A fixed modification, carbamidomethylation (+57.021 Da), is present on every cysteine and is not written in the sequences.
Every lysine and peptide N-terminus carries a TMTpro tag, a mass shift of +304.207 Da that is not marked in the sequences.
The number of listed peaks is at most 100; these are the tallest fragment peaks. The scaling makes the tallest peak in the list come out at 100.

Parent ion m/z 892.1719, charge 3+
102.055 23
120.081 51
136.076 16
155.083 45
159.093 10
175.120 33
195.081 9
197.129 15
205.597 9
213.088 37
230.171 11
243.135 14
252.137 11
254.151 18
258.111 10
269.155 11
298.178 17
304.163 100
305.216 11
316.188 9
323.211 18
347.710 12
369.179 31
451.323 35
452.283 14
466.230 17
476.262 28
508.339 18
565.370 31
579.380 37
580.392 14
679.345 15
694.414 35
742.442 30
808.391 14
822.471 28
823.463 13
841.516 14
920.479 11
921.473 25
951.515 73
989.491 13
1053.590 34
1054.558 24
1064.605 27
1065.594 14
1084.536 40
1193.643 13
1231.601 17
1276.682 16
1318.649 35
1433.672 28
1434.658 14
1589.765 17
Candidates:
* FLEQELETITIPDVYGAK (0.99)
Chemical formula: C111[13C]14H198N22[15N]4O37
Theoretical neutral mass: 2673.4762 Da
Matched intensity: 41%
Bonds covered: 12 of 17
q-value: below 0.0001
Protein match: Phospholipid transfer protein (Pltp, P55065)
Ion assignments:
ion	m/z
y1	451.323
y3	579.380
y4	742.442
y5	841.516
y7	1053.590
b1	452.283
b2	565.370
b3	694.414
b4	822.471
b5	951.515
b6	1064.605
b7	1193.643
b8-H2O	1276.682
int(TIT-H2O)	298.178
int(TIT)	316.188
Imm-E	102.055
Imm-F	120.081
Imm-Y	136.076
cleaved tag	305.216

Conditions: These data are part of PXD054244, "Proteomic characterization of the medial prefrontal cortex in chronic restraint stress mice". Organism(s): Mus musculus. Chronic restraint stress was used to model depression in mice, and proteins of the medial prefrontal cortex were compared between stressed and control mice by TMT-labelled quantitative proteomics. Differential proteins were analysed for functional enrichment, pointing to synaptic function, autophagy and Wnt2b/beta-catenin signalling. The sample: material: medial prefrontal cortex. Digest: trypsin. Analysis was carried out on Orbitrap Fusion Lumos.